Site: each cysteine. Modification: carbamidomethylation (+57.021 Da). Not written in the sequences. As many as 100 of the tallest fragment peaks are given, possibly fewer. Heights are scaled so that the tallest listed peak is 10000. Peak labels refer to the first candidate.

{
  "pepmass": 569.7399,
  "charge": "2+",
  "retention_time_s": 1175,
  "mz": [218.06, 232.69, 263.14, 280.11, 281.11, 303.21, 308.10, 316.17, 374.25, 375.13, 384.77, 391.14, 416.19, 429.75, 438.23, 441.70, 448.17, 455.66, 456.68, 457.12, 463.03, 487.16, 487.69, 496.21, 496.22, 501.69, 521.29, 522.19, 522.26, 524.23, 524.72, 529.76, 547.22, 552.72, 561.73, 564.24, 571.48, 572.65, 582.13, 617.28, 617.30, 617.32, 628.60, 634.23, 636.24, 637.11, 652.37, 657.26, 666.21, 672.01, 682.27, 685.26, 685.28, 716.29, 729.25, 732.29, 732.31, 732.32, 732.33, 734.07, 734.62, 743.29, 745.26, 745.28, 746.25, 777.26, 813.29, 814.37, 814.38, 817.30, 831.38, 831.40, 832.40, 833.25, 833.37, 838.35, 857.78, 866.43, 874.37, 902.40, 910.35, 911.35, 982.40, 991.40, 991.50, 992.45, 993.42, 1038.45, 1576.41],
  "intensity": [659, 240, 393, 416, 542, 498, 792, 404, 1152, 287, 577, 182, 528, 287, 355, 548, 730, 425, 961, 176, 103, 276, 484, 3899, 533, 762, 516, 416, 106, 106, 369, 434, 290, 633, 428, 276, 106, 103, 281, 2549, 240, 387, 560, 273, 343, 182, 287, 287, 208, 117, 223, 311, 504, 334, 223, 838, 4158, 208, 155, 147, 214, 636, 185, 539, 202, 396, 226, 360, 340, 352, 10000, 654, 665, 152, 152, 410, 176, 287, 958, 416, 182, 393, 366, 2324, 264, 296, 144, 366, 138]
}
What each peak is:
831.38: y6
732.31: y5
496.21: y7^2
617.28: y4
991.40: y7
374.25: y3
308.10: b2
416.19: y6^2
303.21: y2
487.69: y7-NH3^2
280.11: a2
522.19: b4
Possible sequences:
  FCVDY[Phospho]AKR [99%]
Modifications: phosphorylation on Y5; Theoretical neutral mass: 1137.4678 Da; Precursor mass error: -2.3 ppm; Intensity explained: 50%; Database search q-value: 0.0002; Observed mass: 1137.465 Da; Stretches of unproven order: K7-R8

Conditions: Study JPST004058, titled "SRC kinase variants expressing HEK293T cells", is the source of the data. Organism(s): Homo sapiens. Experimental condition: strain: HEK293T; material: cell lysate; extract: TiO2 phosphopeptide enrichment. enzyme=trypsin.